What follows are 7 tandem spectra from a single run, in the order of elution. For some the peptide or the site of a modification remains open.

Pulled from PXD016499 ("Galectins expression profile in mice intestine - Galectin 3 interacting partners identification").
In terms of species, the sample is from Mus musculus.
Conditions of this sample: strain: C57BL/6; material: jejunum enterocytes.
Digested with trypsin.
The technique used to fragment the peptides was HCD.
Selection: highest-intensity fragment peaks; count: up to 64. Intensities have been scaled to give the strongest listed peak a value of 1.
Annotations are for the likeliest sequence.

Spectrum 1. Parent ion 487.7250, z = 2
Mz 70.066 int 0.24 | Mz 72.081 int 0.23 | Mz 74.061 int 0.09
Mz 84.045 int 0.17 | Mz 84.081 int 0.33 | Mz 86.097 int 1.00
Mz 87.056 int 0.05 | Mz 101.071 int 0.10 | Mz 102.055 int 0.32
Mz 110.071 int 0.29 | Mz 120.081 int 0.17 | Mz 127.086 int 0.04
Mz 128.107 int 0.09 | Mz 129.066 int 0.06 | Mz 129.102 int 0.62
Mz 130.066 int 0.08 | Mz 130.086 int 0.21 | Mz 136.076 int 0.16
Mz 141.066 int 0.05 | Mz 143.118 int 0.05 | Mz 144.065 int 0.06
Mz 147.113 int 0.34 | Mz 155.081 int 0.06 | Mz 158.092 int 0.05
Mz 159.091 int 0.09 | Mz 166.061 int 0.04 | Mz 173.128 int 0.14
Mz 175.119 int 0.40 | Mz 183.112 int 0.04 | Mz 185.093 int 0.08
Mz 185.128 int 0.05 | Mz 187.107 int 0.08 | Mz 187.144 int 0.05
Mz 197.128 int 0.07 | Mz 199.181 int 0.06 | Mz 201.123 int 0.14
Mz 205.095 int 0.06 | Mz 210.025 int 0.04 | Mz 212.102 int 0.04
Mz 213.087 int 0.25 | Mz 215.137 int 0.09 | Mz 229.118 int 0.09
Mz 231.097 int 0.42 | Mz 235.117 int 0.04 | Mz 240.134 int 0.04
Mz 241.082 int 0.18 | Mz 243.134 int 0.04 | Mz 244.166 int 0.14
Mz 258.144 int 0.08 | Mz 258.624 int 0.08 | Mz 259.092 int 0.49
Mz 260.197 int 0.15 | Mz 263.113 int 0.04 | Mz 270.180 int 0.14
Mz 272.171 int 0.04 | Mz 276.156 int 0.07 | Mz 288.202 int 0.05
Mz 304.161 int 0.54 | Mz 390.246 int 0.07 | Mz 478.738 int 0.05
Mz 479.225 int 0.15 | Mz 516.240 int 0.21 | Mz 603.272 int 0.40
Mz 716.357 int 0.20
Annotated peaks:
175.119	y1 +R
304.161	y2 +E
516.240	y4 +PD
258.624	y4(2+)
603.272	y5 +S
716.357	y6 +I
259.092	b2 +(ac)-SE
158.092	y1-NH3
241.082	b2-H2O
102.055	a1
231.097	a2
173.128	internal IS-CO
183.112	internal IS-H2O
185.093	internal SP
201.123	internal IS
213.087	internal PD
215.137	internal EI-CO
243.134	internal EI
70.066	immonium P
84.045	immonium E-H2O
86.097	immonium L/I
Candidates:
  (ac)-SEISPDER (fairly high, 85%)
Modifications: acetylation on the N-terminus; Chemical formula: C39H63N11O18; Monoisotopic mass: 973.4353 Da; Explained intensity: 53%; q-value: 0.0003; From protein: SEC24 homolog D, COPII coat complex component (Sec24d, Q6NXL1); Observed mass: 973.435 Da

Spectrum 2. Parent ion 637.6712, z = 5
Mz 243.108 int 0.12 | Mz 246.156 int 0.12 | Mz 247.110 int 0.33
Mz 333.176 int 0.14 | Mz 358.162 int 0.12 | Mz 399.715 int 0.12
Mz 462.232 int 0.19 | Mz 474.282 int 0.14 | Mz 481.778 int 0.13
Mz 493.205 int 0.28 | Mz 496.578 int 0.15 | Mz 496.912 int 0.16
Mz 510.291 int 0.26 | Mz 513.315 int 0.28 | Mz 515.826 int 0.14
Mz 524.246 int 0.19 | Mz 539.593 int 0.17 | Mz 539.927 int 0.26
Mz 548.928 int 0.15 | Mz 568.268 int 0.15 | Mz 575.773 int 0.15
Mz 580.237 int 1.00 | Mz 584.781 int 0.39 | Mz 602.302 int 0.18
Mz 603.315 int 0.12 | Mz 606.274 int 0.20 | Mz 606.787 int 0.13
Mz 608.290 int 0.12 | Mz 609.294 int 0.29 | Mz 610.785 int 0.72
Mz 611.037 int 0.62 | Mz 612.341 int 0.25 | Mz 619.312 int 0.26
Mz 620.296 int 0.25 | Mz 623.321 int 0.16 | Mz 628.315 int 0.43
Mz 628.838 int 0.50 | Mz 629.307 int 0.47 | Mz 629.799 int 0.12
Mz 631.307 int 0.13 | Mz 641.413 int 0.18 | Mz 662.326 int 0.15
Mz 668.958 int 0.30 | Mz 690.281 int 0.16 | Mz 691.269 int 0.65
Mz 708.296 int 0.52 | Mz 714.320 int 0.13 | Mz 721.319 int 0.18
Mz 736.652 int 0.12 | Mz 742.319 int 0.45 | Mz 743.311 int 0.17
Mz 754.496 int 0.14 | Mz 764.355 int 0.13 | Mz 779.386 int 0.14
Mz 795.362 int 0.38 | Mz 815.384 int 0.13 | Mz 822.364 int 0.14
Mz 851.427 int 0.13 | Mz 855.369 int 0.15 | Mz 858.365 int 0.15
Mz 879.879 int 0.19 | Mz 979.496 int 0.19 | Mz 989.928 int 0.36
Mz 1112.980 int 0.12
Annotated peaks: nothing assigned
Candidates: no reliable match
Observed mass: 3183.320 Da

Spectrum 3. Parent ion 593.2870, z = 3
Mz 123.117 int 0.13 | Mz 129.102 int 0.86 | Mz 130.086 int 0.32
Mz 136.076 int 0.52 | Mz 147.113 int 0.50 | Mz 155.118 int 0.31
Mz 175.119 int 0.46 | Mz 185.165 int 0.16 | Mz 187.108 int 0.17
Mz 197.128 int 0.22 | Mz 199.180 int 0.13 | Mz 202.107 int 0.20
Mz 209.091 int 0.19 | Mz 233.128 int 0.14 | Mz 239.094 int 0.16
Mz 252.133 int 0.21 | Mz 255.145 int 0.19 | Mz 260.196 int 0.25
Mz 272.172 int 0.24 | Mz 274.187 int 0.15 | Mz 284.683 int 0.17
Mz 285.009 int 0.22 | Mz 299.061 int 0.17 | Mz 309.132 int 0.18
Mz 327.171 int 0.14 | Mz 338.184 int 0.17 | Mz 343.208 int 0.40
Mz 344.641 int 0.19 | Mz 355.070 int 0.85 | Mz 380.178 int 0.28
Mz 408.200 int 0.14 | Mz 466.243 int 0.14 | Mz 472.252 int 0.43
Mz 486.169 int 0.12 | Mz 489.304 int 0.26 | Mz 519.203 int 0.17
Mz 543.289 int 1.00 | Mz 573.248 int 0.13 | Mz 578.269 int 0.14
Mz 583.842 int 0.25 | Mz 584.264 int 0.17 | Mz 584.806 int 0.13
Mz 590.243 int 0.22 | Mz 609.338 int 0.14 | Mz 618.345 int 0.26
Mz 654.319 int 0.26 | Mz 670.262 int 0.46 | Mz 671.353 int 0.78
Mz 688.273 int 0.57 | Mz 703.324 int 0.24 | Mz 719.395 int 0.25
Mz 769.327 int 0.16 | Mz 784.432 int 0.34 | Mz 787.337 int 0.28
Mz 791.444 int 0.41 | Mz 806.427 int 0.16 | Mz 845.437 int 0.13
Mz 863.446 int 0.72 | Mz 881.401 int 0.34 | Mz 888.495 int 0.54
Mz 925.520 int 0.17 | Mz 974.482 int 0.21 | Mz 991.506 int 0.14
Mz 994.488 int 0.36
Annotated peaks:
147.113	y1 +K
260.196	y2 +I
489.304	y5 +ASA
618.345	y6 +E
719.395	y7 +T
806.427	y8 +S
863.446	y9 +G
991.506	y10 +Q
573.248	b4
688.273	b5 +D
344.641	b5(2+)
787.337	b6 +V
129.102	y1-H2O
130.086	y1-NH3
845.437	y9-H2O
974.482	y10-NH3
309.132	b2-H2O
408.200	b3-H2O
670.262	b5-H2O
769.327	b6-H2O
Candidates:
  (ac)-FHVM(ox)DVQGSTEASAIK (fairly high, 85%)
Modifications: acetylation on the N-terminus and oxidation on M4; Chemical formula: C76H120N20O27S; Monoisotopic mass: 1776.8353 Da; Explained intensity: 33%; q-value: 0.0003; From protein: Protein disulfide-isomerase A4 (Pdia4, P08003); Observed mass: 1776.839 Da

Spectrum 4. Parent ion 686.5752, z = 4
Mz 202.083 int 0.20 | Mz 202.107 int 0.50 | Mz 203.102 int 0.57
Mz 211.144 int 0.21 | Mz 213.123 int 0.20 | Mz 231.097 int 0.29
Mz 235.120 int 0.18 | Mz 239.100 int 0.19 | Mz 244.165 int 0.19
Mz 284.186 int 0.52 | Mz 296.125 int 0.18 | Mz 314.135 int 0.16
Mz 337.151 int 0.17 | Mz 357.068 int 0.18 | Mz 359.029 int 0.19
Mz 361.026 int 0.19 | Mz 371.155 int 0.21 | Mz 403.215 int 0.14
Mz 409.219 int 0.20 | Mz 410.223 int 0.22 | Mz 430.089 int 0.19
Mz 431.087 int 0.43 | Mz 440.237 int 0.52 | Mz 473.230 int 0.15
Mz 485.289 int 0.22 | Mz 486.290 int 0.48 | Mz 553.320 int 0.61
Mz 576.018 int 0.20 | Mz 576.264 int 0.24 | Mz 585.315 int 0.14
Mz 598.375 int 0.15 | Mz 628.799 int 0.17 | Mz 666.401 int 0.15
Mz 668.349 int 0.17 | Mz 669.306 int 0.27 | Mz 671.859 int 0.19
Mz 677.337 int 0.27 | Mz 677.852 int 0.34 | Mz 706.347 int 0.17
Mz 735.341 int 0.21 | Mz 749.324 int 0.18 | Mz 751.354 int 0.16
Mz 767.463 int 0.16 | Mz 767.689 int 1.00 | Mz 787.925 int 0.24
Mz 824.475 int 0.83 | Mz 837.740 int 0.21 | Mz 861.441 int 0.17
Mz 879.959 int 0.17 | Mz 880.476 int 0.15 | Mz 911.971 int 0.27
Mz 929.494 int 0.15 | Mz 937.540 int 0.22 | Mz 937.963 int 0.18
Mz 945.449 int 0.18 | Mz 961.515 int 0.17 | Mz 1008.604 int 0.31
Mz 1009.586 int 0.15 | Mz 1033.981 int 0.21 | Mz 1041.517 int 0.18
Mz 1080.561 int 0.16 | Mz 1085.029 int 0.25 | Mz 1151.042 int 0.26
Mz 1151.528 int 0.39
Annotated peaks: nothing assigned
Candidates: no reliable match
Observed mass: 2742.272 Da

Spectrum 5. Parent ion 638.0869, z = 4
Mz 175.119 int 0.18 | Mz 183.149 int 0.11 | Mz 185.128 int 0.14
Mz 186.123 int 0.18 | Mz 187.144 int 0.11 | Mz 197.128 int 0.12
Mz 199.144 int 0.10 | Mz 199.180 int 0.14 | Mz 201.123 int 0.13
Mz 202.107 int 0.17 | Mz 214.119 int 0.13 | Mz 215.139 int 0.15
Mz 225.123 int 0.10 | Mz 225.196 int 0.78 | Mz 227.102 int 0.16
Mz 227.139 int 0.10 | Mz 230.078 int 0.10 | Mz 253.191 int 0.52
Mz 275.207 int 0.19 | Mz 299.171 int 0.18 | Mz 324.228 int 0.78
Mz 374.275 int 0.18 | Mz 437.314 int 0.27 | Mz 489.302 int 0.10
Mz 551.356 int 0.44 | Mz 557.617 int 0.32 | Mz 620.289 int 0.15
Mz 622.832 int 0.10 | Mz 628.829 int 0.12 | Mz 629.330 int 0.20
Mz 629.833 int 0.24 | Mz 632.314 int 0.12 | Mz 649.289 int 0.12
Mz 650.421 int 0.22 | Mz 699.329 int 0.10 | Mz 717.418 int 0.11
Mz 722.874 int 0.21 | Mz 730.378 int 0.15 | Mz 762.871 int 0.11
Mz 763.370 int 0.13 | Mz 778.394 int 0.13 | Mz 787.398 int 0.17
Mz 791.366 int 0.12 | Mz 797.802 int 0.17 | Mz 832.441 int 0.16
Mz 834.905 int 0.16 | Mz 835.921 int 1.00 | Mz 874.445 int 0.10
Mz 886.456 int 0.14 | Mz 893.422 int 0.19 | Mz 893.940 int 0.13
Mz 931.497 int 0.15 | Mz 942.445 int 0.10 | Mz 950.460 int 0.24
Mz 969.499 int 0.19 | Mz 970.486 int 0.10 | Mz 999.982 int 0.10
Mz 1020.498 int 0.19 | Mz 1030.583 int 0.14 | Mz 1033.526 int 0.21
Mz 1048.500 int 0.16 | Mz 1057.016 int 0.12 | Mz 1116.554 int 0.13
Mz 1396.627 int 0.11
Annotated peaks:
275.207	y2 +KK
374.275	y3 +V
489.302	y4 +D
717.418	y6 +ID
832.441	y7 +D
969.499	y8 +H
1116.554	y9 +F
622.832	y10(2+) +K
722.874	y12(2+) +AE
787.398	y13(2+) +E
835.921	y14(2+) +P
557.617	y14(3+)
893.422	y15(2+) +D
950.460	y16(2+) +N
999.982	y17(2+) +V
1057.016	y18(2+) +N
253.191	b2 +(+26)-II
324.228	b3 +A
437.314	b4 +I
551.356	b5 +N
650.421	b6 +V
778.394	y13-H2O(2+)
1048.500	y18-NH3(2+)
225.196	a2
185.128	internal IA
186.123	internal NV-CO
214.119	internal NV
227.102	internal PE
230.078	internal ND
299.171	internal AIN
Candidates:
  (+26)-IIAINVNDPEAEKFHDIDDVKK (fairly high, 90%)
Modifications: an acetaldehyde adduct on the N-terminus; Monoisotopic mass: 2548.3173 Da; Explained intensity: 62%; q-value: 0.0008; From protein: Inorganic pyrophosphatase 2, mitochondrial (Ppa2, Q91VM9); Observed mass: 2548.318 Da

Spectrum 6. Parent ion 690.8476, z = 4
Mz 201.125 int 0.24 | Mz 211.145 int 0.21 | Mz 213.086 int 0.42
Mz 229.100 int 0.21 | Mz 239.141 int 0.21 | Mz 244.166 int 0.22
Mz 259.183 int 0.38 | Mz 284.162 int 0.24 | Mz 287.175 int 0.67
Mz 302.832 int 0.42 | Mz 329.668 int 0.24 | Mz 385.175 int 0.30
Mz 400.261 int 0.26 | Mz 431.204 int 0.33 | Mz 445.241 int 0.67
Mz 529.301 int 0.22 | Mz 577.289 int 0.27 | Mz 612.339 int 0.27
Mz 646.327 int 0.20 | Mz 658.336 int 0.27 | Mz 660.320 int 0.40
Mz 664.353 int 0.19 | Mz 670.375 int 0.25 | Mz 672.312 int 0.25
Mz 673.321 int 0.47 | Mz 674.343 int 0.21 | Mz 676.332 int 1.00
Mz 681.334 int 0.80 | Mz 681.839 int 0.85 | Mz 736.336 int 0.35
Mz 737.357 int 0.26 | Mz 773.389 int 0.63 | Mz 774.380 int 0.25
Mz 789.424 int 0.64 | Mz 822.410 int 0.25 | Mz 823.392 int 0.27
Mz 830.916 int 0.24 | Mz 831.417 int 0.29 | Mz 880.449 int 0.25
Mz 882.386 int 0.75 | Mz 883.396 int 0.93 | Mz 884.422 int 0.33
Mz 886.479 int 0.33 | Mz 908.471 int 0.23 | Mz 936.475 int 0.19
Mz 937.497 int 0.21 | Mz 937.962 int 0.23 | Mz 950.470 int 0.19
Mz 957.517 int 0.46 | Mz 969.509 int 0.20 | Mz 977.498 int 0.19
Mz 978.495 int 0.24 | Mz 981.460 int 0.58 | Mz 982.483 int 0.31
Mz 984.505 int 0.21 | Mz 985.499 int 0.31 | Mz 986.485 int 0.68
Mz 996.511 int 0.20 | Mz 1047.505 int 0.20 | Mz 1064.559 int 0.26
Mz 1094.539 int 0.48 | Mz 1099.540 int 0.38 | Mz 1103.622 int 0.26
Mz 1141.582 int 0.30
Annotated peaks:
445.241	y4
773.389	y7 +GRD
957.517	y9 +AI
830.916	y14(2+)
880.449	y15(2+) +V
986.485	y17(2+) +PD
529.301	b5
676.332	b6 +M(ox)
789.424	b7 +I
886.479	b8 +P
937.962	b16(2+)
1141.582	y10-H2O
822.410	y14-NH3(2+)
612.339	b6-CH4SO
658.336	b6-H2O
329.668	b6-H2O(2+)
985.499	b17-H2O(2+)
831.417	y14(2+) iso1
Candidates:
  KPTTTM(ox)IPDVDC(cam)LLW(ox)AIGRDPNSK (low, 40%)
Observed mass: 2759.361 Da

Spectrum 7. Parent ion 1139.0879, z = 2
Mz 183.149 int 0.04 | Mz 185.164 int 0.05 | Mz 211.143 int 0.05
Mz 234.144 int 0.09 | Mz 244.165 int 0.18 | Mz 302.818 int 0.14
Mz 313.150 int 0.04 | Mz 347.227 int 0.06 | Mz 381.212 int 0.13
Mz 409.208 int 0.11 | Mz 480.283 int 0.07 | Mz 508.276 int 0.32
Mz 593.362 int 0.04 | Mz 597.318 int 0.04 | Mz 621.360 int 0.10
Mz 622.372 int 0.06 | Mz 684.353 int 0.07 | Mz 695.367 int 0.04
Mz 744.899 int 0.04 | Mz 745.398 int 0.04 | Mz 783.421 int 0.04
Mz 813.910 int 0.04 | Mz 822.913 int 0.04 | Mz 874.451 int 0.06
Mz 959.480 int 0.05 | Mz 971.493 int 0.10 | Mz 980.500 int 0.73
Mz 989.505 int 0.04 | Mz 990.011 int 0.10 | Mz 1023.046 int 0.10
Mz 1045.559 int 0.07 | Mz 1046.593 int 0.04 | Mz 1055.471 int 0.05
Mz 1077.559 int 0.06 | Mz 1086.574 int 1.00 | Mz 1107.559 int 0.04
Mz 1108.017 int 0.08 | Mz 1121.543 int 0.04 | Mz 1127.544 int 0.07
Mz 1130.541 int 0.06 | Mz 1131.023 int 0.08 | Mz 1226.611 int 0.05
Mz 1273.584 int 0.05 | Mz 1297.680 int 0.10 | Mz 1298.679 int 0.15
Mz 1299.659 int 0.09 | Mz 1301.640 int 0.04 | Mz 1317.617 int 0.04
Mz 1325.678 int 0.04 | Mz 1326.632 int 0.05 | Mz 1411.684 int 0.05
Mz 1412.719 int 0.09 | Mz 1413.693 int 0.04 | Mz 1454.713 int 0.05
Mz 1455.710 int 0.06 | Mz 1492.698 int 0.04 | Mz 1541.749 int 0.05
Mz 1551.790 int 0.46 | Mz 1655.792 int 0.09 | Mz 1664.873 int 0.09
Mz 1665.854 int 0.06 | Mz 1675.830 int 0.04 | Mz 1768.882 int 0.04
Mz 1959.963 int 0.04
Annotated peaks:
244.165	y2 +PK
959.480	y8
1297.680	y11 +PQL
1412.719	y12 +N(deam)
1541.749	y13 +E
1655.792	y14 +N
1768.882	y15 +L
990.011	y17(2+) +PL
980.500	b9
1077.559	b10 +P
1298.679	y11 iso1
Candidates:
  LGQPLLNEN(deam)PQLTEGWEIPK (medium, 80%)
Observed mass: 2276.161 Da